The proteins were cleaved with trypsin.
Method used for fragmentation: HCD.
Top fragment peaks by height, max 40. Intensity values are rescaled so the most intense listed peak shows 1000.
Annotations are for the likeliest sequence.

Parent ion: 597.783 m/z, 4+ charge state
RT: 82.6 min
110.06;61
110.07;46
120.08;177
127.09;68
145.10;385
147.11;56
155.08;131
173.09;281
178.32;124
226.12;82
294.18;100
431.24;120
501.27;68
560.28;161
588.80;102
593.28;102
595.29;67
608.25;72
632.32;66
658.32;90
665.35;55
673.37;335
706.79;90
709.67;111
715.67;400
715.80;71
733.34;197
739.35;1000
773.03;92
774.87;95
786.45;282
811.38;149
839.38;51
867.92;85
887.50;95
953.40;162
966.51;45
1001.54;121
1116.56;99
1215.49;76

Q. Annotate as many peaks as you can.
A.
imm. H: 110.07
imm. F: 120.08
a2: 145.10
y1: 147.11
b2-H2O: 155.08
b2: 173.09
b3-H2O: 226.12
y2: 294.18
y3: 431.24
y8(2+): 501.27
y4: 560.28
parent-H2O(4+): 593.28
y10(2+): 632.32
y17(3+): 658.32
y5: 673.37
y19(3+): 715.67
y20(3+): 739.35
y21(3+): 773.03
y6: 786.45
y14(2+): 811.38
y15(2+): 867.92
y7: 887.50
y8: 1001.54
y9: 1116.56

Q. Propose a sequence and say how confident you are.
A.
1) ATAGDTHLGGEDFDNTLLEHFK (99%)